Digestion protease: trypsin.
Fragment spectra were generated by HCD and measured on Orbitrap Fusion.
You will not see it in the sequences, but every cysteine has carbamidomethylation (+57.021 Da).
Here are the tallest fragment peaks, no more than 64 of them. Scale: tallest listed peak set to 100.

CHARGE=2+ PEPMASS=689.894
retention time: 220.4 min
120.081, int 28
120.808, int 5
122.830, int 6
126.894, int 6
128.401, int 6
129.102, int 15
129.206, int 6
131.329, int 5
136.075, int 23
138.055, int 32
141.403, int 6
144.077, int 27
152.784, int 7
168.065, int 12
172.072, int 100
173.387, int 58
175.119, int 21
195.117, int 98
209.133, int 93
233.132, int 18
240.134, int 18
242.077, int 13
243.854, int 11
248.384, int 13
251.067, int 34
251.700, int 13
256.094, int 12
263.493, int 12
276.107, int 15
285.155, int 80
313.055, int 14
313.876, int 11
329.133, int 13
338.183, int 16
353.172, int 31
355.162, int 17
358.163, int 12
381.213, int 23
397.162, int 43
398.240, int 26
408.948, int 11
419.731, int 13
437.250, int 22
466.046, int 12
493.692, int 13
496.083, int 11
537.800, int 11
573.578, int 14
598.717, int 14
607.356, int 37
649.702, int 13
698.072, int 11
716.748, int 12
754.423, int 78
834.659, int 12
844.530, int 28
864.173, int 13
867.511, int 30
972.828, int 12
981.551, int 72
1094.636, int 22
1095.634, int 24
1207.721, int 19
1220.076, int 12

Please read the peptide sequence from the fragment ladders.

For precursor m/z 689.894 and charge 2+: neutral mass 1377.773 Da.

y fragments, read from the C-terminus, starting with one water and one proton (19.018):
y1 175.119: +156.101 = R
y2 338.183: +163.064 = Y
y3 437.250: +99.067 = V
y5 607.356: +170.106 = a gap consistent with A + V, or G + L/I
y6 754.423: +147.067 = F
y7 867.511: +113.088 = L/I
y8 981.551: +114.040 = N
y9 1094.636: +113.085 = L/I
y10 1207.721: +113.085 = L/I
Taking the last y ion from MH+ leaves 171.06 = a gap consistent with G + N

Reading the b ions from the N-terminus, with a proton (1.007) as the start:
b? 172.072: +171.065 = a gap consistent with G + N
b? 285.155: +113.083 = L/I
b? 398.240: +113.085 = L/I

These steps get as far as (171.065 Da)LLNLF(170.106 Da)VYR, leaving the gaps open. I and L are not distinguished.

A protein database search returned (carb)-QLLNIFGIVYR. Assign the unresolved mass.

(carb)-Q accounts for the 171.065 gap (calc. 171.064).
GI accounts for the 170.106 gap (calc. 170.106).
The peptide's calculated mass is 1377.777 Da.

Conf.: 0.90
Ion assignments: 175.12 -> y1 | 338.18 -> y2 | 437.25 -> y3 | 607.36 -> y5 | 754.42 -> y6 | 867.51 -> y7 | 981.55 -> y8 | 1094.64 -> y9 | 1207.72 -> y10 | 172.07 -> b1 | 285.16 -> b2 | 398.24 -> b3 | 381.21 -> b3-NH3 | 144.08 -> a1 | 120.08 -> imm. F | 136.08 -> imm. Y | 1095.63 -> y9+i